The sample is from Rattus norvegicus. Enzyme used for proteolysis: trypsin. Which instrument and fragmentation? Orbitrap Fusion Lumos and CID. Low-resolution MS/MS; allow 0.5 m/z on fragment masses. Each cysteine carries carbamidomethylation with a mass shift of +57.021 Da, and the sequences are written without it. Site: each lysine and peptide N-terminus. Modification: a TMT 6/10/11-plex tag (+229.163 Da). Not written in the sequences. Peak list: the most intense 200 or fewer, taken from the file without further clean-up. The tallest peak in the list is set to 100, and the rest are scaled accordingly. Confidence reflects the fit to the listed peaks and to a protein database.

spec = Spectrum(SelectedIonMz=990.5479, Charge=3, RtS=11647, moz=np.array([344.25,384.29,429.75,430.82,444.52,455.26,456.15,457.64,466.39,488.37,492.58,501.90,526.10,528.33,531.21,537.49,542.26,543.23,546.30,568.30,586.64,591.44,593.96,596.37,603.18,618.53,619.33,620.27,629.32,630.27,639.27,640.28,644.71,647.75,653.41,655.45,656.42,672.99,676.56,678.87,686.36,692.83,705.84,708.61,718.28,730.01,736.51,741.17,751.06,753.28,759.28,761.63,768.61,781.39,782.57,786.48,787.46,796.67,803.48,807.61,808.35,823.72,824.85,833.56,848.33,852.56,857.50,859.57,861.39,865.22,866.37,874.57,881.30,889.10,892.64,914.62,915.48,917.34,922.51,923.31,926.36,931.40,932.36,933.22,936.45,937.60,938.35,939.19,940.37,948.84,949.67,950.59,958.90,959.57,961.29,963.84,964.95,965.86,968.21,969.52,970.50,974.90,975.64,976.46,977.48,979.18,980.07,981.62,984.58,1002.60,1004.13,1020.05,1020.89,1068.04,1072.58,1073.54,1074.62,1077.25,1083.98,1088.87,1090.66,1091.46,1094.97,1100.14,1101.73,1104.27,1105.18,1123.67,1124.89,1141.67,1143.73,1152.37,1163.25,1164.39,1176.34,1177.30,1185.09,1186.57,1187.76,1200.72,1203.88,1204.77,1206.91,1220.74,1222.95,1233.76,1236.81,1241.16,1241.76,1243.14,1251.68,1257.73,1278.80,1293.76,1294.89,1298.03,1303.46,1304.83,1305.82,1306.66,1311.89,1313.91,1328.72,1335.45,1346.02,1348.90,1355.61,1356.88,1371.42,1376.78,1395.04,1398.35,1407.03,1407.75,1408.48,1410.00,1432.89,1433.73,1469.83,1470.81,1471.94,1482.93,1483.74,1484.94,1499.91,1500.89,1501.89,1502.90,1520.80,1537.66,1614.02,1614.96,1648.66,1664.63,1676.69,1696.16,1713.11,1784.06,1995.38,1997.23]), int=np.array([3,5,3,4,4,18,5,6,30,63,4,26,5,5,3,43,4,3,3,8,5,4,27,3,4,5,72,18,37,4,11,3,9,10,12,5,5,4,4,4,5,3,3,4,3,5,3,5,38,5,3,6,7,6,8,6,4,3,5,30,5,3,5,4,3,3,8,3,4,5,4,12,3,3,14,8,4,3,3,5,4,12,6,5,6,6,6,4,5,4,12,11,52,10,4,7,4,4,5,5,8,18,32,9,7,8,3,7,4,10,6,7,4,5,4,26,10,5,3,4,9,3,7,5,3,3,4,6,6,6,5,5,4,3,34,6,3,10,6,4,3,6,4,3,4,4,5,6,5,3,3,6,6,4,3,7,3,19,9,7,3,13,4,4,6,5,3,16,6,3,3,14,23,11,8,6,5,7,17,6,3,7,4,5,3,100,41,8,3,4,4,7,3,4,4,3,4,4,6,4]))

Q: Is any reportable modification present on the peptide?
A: No, nothing to report.

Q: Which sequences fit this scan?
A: NSGMPSGAAAIAVLPVTLDTPMNRK - firm, 99%

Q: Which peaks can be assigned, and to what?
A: 344.25 is b1+, 466.39 is b8++, 488.37 is b3+, 501.90 is b9++, 537.49 is b10++, 619.33 is b4+, 620.27 is b4+ isotope, 629.32 is b12++, 751.06 is y11++, 803.48 is b6+, 807.61 is y12++, 874.57 is y5+, 892.64 is y14++, 931.40 is b8+ or b18-H2O++, 975.64 is y6+, 976.46 is y6+ isotope, 1002.60 is b9+, 1073.54 is b10+, 1074.62 is b10+ isotope, 1090.66 is y7+, 1091.46 is y7+ isotope, 1176.34 is y21++, 1186.57 is b11+, 1187.76 is b11+ isotope, 1241.76 is y22++, 1257.73 is b12+, 1304.83 is y9+, 1305.82 is y9+ isotope, 1313.91 is y24++, 1356.88 is b13+, 1469.83 is b14+, 1470.81 is b14+ isotope, 1482.93 is y11-H2O+, 1483.74 is y11-H2O+ isotope, 1500.89 is y11+, 1501.89 is y11+ isotope, 1614.02 is y12+, 1713.11 is y13+, 1784.06 is y14+

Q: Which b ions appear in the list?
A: b1, b3, b4, b6, b8, b9, b10, b11, b12, b13 and b14.